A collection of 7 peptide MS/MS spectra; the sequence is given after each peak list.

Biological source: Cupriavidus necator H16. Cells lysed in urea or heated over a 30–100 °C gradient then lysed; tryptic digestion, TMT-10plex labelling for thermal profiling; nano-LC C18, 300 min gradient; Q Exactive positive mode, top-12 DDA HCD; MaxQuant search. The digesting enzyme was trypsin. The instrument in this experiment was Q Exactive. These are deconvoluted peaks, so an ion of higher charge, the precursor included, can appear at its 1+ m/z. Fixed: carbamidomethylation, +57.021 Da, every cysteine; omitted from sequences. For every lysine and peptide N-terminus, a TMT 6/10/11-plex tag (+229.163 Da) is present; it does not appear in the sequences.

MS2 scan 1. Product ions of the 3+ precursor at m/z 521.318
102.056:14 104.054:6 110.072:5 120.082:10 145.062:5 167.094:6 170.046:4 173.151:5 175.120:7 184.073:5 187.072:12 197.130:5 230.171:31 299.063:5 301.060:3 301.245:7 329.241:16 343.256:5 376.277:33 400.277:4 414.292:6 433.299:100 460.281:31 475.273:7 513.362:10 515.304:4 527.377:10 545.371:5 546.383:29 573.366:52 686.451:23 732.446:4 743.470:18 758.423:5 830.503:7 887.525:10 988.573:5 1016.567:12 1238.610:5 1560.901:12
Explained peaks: y1 = 376.277, y2 = 433.299, y3 = 546.383, y5 = 732.446, b1 = 329.241, b2 = 460.281, b3 = 573.366, b4 = 686.451, b5 = 743.470, b6 = 830.503, b7 = 887.525, b8 = 1016.567, a1 = 301.245, a3 = 545.371, a8 = 988.573, int. GS = 145.062, int. GE = 187.072, E immonium = 102.056, M immonium = 104.054, cleaved tag = 230.171
Top candidate: VMLLGSGELGK
Confidence: near certain
Chemical formula: C64[13C]8H126N14[15N]2O19S

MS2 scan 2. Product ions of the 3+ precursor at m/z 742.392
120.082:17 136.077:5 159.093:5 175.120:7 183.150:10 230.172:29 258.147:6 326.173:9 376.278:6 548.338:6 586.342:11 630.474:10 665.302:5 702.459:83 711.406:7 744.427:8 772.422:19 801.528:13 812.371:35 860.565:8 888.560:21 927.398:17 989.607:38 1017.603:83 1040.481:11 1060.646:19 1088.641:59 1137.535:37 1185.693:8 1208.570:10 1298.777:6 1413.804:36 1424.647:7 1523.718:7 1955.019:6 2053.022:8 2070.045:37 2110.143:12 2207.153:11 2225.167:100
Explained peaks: y5 = 665.302, y6 = 812.371, y7 = 927.398, y8 = 1040.481, y9 = 1137.535, y10 = 1208.570, y12 = 1424.647, y13 = 1523.718, b2 = 702.459, b3 = 801.528, b4 = 888.560, b5 = 1017.603, b6 = 1088.641, b7 = 1185.693, b8 = 1298.777, b9 = 1413.804, b10-NH3++ = 772.422, a4 = 860.565, a5 = 989.607, a6 = 1060.646, parent = 2225.167, int. PLD = 326.173, F immonium = 120.082, cleaved tag = 230.172
Top candidate: KDVSEAPLDFNNFRD
Confidence: near certain
Chemical formula: C93[13C]8H155N23[15N]2O31

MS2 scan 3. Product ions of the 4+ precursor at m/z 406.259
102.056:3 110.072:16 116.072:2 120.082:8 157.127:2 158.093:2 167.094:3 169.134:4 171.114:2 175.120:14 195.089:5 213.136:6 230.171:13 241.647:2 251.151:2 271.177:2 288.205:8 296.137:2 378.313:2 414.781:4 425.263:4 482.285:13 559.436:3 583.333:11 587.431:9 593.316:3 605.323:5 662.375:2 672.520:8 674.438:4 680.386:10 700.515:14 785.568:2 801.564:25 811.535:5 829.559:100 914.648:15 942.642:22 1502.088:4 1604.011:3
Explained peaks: y1 = 175.120, y2 = 288.205, y3 = 425.263, y3++ = 213.136, y4 = 482.285, y4++ = 241.647, y5 = 583.333, y6 = 680.386, b1 = 587.431, b2 = 700.515, b3 = 829.559, b4 = 942.642, y1-NH3 = 158.093, y2-NH3 = 271.177, y6-H2O = 662.375, a1 = 559.436, a2 = 672.520, a3 = 801.564, a4 = 914.648, int. GH-CO = 167.094, int. GH = 195.089, int. HI = 251.151, int. TGH = 296.137, E immonium = 102.056, H immonium = 110.072, cleaved tag = 230.171
Top candidate: KLEIPTGHIR
Confidence: near certain
Chemical formula: C68[13C]8H130N18[15N]2O18

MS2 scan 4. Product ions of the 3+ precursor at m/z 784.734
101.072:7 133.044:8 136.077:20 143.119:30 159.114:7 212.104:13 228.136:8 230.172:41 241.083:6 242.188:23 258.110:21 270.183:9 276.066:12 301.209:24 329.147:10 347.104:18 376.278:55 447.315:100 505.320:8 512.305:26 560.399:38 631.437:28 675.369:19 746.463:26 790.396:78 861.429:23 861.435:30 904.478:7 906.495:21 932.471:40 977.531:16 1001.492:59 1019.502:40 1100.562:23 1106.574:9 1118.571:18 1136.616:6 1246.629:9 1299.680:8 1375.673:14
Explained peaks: y1 = 376.278, y2 = 447.315, y3 = 560.399, y4 = 631.437, y5 = 746.463, y6 = 906.495, y7 = 977.531, y8 = 1106.574, b1 = 301.209, b3 = 512.305, b4 = 675.369, b5 = 790.396, b6 = 861.429, b7 = 932.471, b8 = 1019.502, b9 = 1118.571, b10 = 1246.629, b11 = 1375.673, b8-H2O = 1001.492, b9-H2O = 1100.562, a7 = 904.478, int. PN = 212.104, int. VQ = 228.136, int. QE = 258.110, int. CD = 276.066, int. QEA = 329.147, int. ACD = 347.104, Q immonium = 101.072, C(cam) immonium = 133.044, Y immonium = 136.077, cleaved tag = 230.172
Top candidate: APNYDAASVQEACDAIAK
Confidence: near certain
Chemical formula: C95[13C]8H164N24[15N]2O34S

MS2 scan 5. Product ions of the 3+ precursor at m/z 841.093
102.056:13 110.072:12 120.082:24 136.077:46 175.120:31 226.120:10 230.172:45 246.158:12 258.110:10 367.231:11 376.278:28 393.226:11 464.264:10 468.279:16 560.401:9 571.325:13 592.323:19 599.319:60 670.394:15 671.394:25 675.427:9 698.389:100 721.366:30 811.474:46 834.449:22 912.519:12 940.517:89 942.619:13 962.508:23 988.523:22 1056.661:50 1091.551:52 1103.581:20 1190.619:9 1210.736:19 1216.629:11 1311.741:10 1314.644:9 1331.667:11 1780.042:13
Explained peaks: y1 = 175.120, y2 = 246.158, y3 = 393.226, y4 = 464.264, y5 = 592.323, y6 = 721.366, y7 = 834.449, y8 = 962.508, y9 = 1091.551, y10 = 1190.619, b1 = 367.231, b2 = 468.279, b3 = 599.319, b4 = 698.389, b5 = 811.474, b6 = 940.517, b7 = 1103.581, b9 = 1331.667, b9-NH3 = 1314.644, a3 = 571.325, a4 = 670.394, a6 = 912.519, int. EQ = 258.110, E immonium = 102.056, H immonium = 110.072, F immonium = 120.082, Y immonium = 136.077, cleaved tag = 230.172
Top candidate: HTMVLEYNNVEQLEQAFAR
Confidence: near certain
Chemical formula: C108[13C]4H174N29[15N]O34S

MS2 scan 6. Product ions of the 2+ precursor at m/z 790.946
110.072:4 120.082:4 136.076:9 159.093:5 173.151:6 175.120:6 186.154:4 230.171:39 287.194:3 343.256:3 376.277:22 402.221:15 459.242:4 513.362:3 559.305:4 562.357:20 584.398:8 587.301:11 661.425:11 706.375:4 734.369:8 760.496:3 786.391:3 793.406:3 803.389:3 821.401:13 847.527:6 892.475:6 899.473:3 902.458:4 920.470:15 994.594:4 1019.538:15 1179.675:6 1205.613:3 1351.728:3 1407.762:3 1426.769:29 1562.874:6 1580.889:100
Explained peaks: y1 = 376.277, y2 = 562.357, y3 = 661.425, y4 = 760.496, y5 = 847.527, y6 = 994.594, y8 = 1179.675, b1 = 287.194, b2 = 402.221, b3 = 459.242, b4 = 587.301, b5 = 734.369, b6 = 821.401, b7 = 920.470, b8 = 1019.538, b9 = 1205.613, b6-H2O = 803.389, b7-H2O = 902.458, a4 = 559.305, a5 = 706.375, a6 = 793.406, a7 = 892.475, parent = 1580.889, F immonium = 120.082, W immonium = 159.093, cleaved tag = 230.171
Top candidate: GDGQFSVVWK
Confidence: near certain
Chemical formula: C68[13C]8H115N15[15N]2O19

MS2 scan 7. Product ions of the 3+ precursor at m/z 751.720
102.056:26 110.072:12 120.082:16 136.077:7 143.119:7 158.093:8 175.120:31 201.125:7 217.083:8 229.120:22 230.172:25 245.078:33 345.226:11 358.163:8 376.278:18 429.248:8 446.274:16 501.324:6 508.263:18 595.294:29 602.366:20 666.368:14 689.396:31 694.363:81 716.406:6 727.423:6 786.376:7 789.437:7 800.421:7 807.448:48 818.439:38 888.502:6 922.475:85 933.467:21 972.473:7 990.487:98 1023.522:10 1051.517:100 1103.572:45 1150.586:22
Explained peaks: y1 = 175.120, y3 = 345.226, y4 = 446.274, y6 = 602.366, y7 = 689.396, y8 = 818.439, y9 = 933.467, y10 = 990.487, y11 = 1103.572, b2 = 508.263, b3 = 595.294, b4 = 694.363, b5 = 807.448, b6 = 922.475, b7 = 1051.517, b8 = 1150.586, y1-NH3 = 158.093, y4-NH3 = 429.248, y8-H2O = 800.421, y10-H2O = 972.473, b5-H2O = 789.437, a4 = 666.368, a7 = 1023.522, int. VT = 201.125, int. ES = 217.083, int. LD = 229.120, int. DE = 245.078, int. LDE = 358.163, E immonium = 102.056, Y immonium = 136.077, cleaved tag = 230.172
Top candidate: YDSVLDEVLGDESGVTGIR
Confidence: near certain
Chemical formula: C94[13C]4H158N23[15N]O36